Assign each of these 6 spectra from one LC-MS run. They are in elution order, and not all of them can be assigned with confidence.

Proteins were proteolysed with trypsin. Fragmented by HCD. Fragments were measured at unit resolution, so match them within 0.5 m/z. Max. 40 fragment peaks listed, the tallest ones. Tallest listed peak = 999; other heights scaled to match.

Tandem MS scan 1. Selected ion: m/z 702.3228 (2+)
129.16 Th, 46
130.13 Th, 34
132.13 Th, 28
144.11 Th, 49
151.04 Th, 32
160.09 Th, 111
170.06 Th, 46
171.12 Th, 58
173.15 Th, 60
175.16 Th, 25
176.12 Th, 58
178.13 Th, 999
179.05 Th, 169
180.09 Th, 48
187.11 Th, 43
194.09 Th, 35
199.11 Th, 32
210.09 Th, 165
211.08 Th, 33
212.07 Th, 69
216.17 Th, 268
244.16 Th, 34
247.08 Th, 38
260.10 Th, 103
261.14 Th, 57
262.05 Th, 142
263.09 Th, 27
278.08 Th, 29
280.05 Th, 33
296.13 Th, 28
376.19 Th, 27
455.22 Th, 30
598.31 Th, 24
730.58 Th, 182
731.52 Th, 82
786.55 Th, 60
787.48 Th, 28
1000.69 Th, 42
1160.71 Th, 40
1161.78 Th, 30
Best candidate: (cam)-WC(cam)TISTHEANK
Probability: 40%
Fragment annotation:
216.17 a1+
786.55 y7+
129.16 y1-H2O+
1000.69 y9+
1160.71 y10+
244.16 b1+
1161.78 y10+ iso1
787.48 y7+ iso1
376.19 a2+
598.31 y5+

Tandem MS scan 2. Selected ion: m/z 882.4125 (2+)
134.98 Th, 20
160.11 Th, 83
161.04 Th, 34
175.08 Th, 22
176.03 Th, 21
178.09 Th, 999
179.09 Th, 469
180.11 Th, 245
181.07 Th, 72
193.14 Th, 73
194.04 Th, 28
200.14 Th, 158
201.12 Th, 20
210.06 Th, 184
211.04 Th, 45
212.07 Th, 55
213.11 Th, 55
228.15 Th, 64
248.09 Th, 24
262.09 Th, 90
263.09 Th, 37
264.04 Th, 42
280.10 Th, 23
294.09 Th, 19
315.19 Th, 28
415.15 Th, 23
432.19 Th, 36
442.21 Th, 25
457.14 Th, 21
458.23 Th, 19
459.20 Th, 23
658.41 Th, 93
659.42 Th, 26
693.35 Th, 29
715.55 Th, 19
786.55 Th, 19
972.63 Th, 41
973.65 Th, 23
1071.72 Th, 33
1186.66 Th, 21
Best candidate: (cam)-YNDKDVWKPEPC(cam)R
Probability: 35%
Fragment annotation:
658.41 y5+
193.14 a1+
972.63 y7+
1071.72 y8+
693.35 b5+
659.42 y5+ iso1
973.65 y7+ iso1
415.15 y3-NH3+
175.08 y1+
786.55 y6+

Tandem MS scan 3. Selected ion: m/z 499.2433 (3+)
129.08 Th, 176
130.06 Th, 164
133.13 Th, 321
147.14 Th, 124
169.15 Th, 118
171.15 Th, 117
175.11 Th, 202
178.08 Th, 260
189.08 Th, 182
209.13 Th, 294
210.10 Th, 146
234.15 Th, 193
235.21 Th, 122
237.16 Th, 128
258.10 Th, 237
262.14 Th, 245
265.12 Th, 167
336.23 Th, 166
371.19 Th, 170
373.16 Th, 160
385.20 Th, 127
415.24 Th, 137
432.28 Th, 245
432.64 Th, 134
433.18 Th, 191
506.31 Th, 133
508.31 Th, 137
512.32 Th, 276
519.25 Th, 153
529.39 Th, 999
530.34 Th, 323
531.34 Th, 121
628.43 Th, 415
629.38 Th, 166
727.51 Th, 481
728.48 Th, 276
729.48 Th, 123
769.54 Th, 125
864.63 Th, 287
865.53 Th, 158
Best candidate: C(cam)TEQIHVVPPC(cam)R
Probability: 99%
Fragment annotation:
529.39 y4+
727.51 y6+
628.43 y5+
530.34 y4+ iso1
133.13 a1+
864.63 y7+
512.32 y4-NH3+
728.48 y6+ iso1
432.28 y3+
262.14 b2+
175.11 y1+
234.15 a2+
629.38 y5+ iso1
373.16 b3-H2O+
865.53 y7+ iso1
519.25 b4+
415.24 y3-NH3+
385.20 b6++
769.54 b6+

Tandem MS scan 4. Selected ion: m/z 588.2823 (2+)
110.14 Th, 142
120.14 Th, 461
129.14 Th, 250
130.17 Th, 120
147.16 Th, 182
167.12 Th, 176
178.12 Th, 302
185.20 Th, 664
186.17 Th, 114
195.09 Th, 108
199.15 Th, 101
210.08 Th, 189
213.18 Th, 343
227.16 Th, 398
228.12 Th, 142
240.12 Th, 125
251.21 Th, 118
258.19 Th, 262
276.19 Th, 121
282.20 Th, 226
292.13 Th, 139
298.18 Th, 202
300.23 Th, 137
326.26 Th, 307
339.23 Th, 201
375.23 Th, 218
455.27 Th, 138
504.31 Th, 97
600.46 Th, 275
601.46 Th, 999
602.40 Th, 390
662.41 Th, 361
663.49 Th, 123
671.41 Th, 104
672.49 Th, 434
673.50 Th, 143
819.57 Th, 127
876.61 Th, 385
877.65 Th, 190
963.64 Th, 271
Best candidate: DPSGFAPEVQ(deam)K
Probability: 99%
Fragment annotation:
601.46 y5+
185.20 a2+
120.14 imm(F)
672.49 y6+
602.40 y5+ iso1
876.61 y8+
213.18 b2+
963.64 y9+
258.19 y2-H2O+
129.14 y1-H2O+
282.20 b3-H2O+
375.23 y3+
339.23 b4-H2O+
877.65 y8+ iso1
147.16 y1+
673.50 y6+ iso1
300.23 b3+
819.57 y7+
276.19 y2+
504.31 b5+ or y4+

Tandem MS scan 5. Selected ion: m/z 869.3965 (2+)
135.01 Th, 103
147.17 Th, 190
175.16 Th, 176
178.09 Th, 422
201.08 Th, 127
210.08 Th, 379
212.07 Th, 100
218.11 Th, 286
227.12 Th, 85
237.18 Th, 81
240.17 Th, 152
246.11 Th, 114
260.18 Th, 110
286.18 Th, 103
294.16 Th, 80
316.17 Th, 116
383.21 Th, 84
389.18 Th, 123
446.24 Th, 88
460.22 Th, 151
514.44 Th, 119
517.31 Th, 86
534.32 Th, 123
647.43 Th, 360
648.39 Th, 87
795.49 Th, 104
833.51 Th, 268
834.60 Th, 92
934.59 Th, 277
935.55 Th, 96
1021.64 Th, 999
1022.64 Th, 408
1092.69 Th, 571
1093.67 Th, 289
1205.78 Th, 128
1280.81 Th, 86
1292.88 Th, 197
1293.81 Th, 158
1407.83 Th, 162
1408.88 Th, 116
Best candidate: GC(cam)LDSLASTADIC(cam)QAR
Probability: 99%
Fragment annotation:
1021.64 y9+
1092.69 y10+
1022.64 y9+ iso1
647.43 y5+
1093.67 y10+ iso1
218.11 b2+
934.59 y8+
833.51 y7+
1292.88 y12+
175.16 y1+
1407.83 y13+
1293.81 y12+ iso1
1205.78 y11+
534.32 y4+
1408.88 y13+ iso1
246.11 y2+
935.55 y8+ iso1
834.60 y7+ iso1
446.24 b4+
648.39 y5+ iso1
517.31 y4-NH3+

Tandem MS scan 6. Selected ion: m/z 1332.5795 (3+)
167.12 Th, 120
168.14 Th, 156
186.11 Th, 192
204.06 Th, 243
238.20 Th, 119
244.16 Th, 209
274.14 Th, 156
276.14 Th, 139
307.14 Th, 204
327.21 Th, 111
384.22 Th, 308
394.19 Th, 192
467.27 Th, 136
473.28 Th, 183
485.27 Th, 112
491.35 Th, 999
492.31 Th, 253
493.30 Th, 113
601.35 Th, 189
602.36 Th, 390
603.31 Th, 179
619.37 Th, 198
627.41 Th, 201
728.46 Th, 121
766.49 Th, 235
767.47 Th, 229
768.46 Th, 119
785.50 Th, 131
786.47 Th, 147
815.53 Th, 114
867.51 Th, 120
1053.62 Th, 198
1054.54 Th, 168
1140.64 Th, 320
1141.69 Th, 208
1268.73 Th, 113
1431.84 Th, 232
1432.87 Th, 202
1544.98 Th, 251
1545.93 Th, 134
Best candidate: (cam)-ADPSAQTGIC(cam)MAVEGDNC(cam)VFDGVIYQSGETFQPSC(cam)K
Probability: 35%
Fragment annotation:
491.35 y4+
602.36 y5-NH3+
1140.64 y10+
492.31 y4+ iso1
1544.98 y13+
766.49 y6+
1431.84 y12+
244.16 b2+
1141.69 y10+ iso1
307.14 y2+
1432.87 y12+ iso1
627.41 b6+
619.37 y5+
1053.62 y9+
394.19 y3+
601.35 y5-H2O+
473.28 y4-H2O+
603.31 y5-NH3+ iso1
1054.54 y9+ iso1
1545.93 y13+ iso1
785.50 b8+
728.46 b7+
867.51 y7+
1268.73 y11+